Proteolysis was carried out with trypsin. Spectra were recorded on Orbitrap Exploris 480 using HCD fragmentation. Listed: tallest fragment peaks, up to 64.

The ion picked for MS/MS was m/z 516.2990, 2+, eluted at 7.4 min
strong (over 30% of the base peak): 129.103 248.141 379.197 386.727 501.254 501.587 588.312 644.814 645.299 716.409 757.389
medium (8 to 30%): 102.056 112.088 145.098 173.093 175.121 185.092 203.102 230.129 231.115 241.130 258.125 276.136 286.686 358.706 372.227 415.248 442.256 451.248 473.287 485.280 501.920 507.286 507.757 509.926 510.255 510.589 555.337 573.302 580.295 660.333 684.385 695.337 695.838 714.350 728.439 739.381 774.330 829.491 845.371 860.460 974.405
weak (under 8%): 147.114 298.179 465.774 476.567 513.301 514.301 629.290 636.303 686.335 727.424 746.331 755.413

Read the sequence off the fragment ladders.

Precursor: m/z 516.2990; charge: 2+; neutral mass: 1030.583 Da.

y series (read from the C-terminus; start 19.018, water plus a proton):
y1 175.121: +156.103 = R
y(n) 473.287: +298.166 = an open gap
y(n) 588.312: +115.025 = D
y(n) 716.409: +128.097 = K
y(n) 829.491: +113.082 = L/I
Subtract the last y ion from the whole peptide (MH+): 202.10 = tentatively T + T

That gives (202.10 Da)LKD(298.166 Da)R; these steps do not settle the rest. I and L are not distinguished.

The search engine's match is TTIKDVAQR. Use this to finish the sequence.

The gap of 202.10 is TT, calculated 202.095.
The gap of 298.166 is VAQ, calculated 298.164.
Total: 1030.577 Da calculated, 1030.583 Da from the precursor.

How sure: almost certain, 99%
Annotated peaks: y1 (175.121); y4 (473.287); y5 (588.312); y6 (716.409); y6^2+ (358.706); y7 (829.491); y7^2+ (415.248); y8^2+ (465.774); b2 (203.102); b2-18 (185.092); b3-18 (298.179); prec-18^2+ (507.286); imm. R-17 (112.088)
Likely co-fragmented peptide: QFPSGGSPQK (2+, m/z 516.76): y1 (147.114); b2 (276.136); y3 (372.227); y6 (573.302); y7 (660.333); y8 (757.389)